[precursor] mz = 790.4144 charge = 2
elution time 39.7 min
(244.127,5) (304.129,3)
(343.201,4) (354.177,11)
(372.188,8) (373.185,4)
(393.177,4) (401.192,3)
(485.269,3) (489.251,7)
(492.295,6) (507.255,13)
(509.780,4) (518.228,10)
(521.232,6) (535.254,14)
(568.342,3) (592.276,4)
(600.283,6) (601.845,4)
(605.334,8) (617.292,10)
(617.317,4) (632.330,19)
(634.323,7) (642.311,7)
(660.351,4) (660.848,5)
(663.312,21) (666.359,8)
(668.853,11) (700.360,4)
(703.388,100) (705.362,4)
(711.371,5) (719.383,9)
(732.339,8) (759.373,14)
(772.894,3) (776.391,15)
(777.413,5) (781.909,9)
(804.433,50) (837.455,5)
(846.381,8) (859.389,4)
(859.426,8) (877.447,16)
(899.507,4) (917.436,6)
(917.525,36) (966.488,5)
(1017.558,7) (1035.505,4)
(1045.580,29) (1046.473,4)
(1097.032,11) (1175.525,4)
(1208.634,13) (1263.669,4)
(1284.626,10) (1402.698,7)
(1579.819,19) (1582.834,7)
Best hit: AATQYQLTPNFGLR (prob. 99%)
PTMs: none; Elemental formula: C71H110N20O21; Precursor mass error: -0.8 ppm; Cleavages seen: 8 of 13; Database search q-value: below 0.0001; Taxon: Caulobacter vibrioides; Neutral mass: 1578.814 Da; Stretches of unproven order: P9-N10, F11-R14
Marked peaks:
m/z 492.295: y4
m/z 703.388: y6
m/z 804.433: y7
m/z 917.525: y8
m/z 1045.580: y9
m/z 1208.634: y10
m/z 668.853: y11++
m/z 719.383: y12++
m/z 244.127: b3
m/z 372.188: b4
m/z 535.254: b5
m/z 663.312: b6
m/z 776.391: b7
m/z 877.447: b8
m/z 899.507: y8-H2O
m/z 660.351: y11-NH3++
m/z 354.177: b4-H2O
m/z 518.228: b5-NH3
m/z 759.373: b7-NH3
m/z 859.426: b8-H2O
m/z 507.255: a5
m/z 781.909: precursor-NH3++
m/z 1579.819: precursor
m/z 393.177: internal TQY
m/z 521.232: internal TQYQ
m/z 660.848: y11-NH3++ M+1

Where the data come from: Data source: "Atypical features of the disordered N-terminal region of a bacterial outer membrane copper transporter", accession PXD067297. Sampled organism(s): Caulobacter vibrioides NA1000. Experimental condition: strain: NA1000; medium: PYE. Proteolysis: trypsin. Source instrument: timsTOF Pro.